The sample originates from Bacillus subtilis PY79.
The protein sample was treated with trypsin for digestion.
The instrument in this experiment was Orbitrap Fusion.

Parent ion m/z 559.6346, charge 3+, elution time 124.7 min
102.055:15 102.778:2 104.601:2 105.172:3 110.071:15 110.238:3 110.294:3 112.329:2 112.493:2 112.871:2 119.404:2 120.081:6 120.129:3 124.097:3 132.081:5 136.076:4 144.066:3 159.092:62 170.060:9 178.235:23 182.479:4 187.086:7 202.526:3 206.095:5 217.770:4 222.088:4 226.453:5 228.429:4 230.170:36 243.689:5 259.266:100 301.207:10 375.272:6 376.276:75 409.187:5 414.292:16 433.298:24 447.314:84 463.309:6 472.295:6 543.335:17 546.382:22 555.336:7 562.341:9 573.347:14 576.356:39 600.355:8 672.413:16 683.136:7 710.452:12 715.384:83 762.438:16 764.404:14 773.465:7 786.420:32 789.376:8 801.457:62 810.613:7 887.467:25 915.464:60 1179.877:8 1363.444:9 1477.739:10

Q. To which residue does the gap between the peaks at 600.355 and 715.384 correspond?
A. That is a gap of 115.029, so it matches aspartate (D) (residue mass 115.027).

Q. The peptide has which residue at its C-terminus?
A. Residue: lysine (K).

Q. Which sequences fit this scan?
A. (+229.16)-ALEGDAEWEAK(+229.16) 0.99

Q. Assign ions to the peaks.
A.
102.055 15 imm(E)
102.778 2 unassigned
104.601 2 unassigned
105.172 3 unassigned
110.071 15 unassigned
110.238 3 unassigned
110.294 3 unassigned
112.329 2 unassigned
112.493 2 unassigned
112.871 2 unassigned
119.404 2 unassigned
120.081 6 unassigned
120.129 3 unassigned
124.097 3 unassigned
132.081 5 unassigned
136.076 4 unassigned
144.066 3 unassigned
159.092 62 imm(W)
170.060 9 unassigned
178.235 23 unassigned
182.479 4 unassigned
187.086 7 unassigned
202.526 3 unassigned
206.095 5 unassigned
217.770 4 unassigned
222.088 4 unassigned
226.453 5 unassigned
228.429 4 unassigned
230.170 36 whole tag
243.689 5 unassigned
259.266 100 unassigned
301.207 10 b1
375.272 6 unassigned
376.276 75 y1
409.187 5 unassigned
414.292 16 b2
433.298 24 unassigned
447.314 84 y2
463.309 6 unassigned
472.295 6 unassigned
543.335 17 b3
546.382 22 unassigned
555.336 7 unassigned
562.341 9 unassigned
573.347 14 unassigned
576.356 39 y3
600.355 8 b4
672.413 16 unassigned
683.136 7 unassigned
710.452 12 unassigned
715.384 83 b5
762.438 16 y4
764.404 14 unassigned
773.465 7 unassigned
786.420 32 b6
789.376 8 unassigned
801.457 62 unassigned
810.613 7 unassigned
887.467 25 a7
915.464 60 b7
1179.877 8 unassigned
1363.444 9 unassigned
1477.739 10 unassigned
Probably co-isolated: (+229.16)-IETVEISDDAK(+229.16) (3+, m/z 559.98): b2 472.295, y3 562.341, b3 573.347, b4 672.413, y5 764.404, b5 801.457